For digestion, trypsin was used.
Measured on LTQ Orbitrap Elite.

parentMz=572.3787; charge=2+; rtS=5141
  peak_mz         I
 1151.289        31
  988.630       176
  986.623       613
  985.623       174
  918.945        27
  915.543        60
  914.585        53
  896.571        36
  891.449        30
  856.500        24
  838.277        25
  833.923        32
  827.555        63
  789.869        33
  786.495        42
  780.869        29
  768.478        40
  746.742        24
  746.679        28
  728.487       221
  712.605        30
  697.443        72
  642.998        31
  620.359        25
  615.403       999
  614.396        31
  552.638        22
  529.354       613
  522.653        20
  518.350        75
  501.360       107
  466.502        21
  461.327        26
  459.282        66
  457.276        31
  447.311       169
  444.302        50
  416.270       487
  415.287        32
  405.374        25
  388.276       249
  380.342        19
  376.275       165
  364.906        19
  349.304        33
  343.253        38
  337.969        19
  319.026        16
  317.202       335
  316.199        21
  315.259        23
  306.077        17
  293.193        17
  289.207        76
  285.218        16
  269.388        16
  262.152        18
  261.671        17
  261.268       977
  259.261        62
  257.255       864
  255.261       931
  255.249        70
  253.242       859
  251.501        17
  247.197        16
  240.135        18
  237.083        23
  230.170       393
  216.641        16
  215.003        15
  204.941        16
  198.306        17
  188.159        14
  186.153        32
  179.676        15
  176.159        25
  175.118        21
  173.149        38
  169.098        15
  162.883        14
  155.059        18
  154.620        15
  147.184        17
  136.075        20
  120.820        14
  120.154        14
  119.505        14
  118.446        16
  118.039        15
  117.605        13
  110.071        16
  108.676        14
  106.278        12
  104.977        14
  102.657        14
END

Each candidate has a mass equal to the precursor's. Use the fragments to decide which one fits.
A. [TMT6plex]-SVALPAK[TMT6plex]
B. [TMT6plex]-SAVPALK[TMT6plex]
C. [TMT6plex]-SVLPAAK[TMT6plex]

C. Matched b and y ions by option: 8 for A, 4 for B and 11 for C.

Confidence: confident, 99%
Ions assigned: whole tag (230.17) | int. PAA (240.14) | a1 (289.21) | b1 (317.20) | y1 (376.28) | a2 (388.28) | b2 (416.27) | y2 (447.31) | a3 (501.36) | y3 (518.35) | b3 (529.35) | y4 (615.40) | b5 (697.44) | y5 (728.49) | b6 (768.48) | y6 (827.56)